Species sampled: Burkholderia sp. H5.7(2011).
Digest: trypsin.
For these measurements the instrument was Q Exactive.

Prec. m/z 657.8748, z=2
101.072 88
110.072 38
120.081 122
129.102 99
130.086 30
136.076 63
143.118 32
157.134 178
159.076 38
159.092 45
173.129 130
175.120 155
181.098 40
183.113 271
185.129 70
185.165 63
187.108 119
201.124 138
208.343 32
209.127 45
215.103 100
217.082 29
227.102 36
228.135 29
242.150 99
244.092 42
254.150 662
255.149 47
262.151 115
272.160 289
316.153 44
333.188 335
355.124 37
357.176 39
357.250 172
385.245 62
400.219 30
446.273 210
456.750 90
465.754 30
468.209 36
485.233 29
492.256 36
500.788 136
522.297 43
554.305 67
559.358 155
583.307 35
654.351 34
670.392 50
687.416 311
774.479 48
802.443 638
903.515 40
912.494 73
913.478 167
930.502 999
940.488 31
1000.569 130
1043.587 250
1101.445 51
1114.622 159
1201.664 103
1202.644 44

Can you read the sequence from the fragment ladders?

The precursor is at m/z 657.8748, its charge is 2+, and its neutral mass is 1313.735 Da.

In the y series, reading runs from the C-terminus and begins at water plus a proton (19.018):
y1 175.120: +156.102 = R
y2 262.151: +87.031 = S
y3 333.188: +71.037 = A
y4 446.273: +113.085 = L/I
y5 559.358: +113.085 = L/I
y6 687.416: +128.058 = Q
y7 802.443: +115.027 = D
y8 930.502: +128.059 = Q
y9 1043.587: +113.085 = L/I
y10 1114.622: +71.035 = A
y11 1201.664: +87.042 = S
What remains between the final y ion and the whole peptide (MH+)? 113.08 = L/I

From the N-terminus, the b series, with one proton (1.007) as its origin:
b2 201.124: +200.117 = a mass that would fit L/I + S, or T + V
b3 272.160: +71.036 = A
b4 385.245: +113.085 = L/I

LSAIQDQLIASR matches; calculated mass 1313.730 Da. Telling L from I takes more than these masses.

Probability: 0.99
Marked peaks:
- 175.12: y1
- 262.15: y2
- 333.19: y3
- 446.27: y4
- 559.36: y5
- 687.42: y6
- 802.44: y7
- 930.50: y8
- 465.75: y8++
- 1043.59: y9
- 522.30: y9++
- 1114.62: y10
- 1201.66: y11
- 201.12: b2
- 272.16: b3
- 385.25: b4
- 670.39: y6-NH3
- 912.49: y8-H2O
- 913.48: y8-NH3
- 456.75: y8-H2O++
- 183.11: b2-H2O
- 254.15: b3-H2O
- 173.13: a2
- 357.25: a4
- 157.13: int AI-CO
- 159.08: int SA
- 185.13: int AI
- 242.15: int IQ
- 244.09: int QD
- 357.18: int IQD
- 400.22: int SAIQ
- 485.23: int IQDQ
- 101.07: Q immonium